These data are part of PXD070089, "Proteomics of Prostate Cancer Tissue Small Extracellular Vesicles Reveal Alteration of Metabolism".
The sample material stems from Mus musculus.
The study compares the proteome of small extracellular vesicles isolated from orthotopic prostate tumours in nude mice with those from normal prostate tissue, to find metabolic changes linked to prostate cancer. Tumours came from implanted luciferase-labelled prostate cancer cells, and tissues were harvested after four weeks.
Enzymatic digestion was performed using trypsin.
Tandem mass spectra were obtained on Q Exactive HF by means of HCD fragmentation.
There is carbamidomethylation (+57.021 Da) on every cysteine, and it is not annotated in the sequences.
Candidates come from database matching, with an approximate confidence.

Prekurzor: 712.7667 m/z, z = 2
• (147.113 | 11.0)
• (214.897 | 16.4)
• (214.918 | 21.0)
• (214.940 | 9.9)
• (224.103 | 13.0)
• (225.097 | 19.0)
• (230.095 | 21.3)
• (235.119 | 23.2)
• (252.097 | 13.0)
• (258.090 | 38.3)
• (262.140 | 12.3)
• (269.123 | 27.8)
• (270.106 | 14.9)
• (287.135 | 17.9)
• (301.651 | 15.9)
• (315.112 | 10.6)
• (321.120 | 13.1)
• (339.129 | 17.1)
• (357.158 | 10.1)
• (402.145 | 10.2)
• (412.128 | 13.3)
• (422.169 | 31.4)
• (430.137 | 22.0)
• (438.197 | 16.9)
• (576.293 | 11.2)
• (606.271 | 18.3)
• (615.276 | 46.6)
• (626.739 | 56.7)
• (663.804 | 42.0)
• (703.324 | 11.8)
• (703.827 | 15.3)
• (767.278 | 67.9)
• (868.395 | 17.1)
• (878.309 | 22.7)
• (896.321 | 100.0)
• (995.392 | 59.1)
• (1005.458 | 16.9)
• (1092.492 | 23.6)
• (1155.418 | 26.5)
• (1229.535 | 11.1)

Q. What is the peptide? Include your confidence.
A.
  DGPCVEGCQCDK (confidence 99%)

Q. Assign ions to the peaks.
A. y7 at 896.321 | y6 at 767.278 | y8 at 995.392 | y10^2+ at 626.739 | PC internal at 258.090 | y3 at 422.169 | y9 at 1155.418 | y7-18 at 878.309 | b4 at 430.137 | PC-28 internal at 230.095 | b3 at 270.106 | b4-18 at 412.128 | b3-18 at 252.097 | y2 at 262.140 | y1 at 147.113 | GPC internal at 315.112 | a4 at 402.145 | PCV internal at 357.158

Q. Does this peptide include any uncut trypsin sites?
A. None were missed.

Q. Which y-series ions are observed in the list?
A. y1, y2, y3, y6, y7, y8, y9 and y10.

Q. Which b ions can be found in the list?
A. b3 and b4.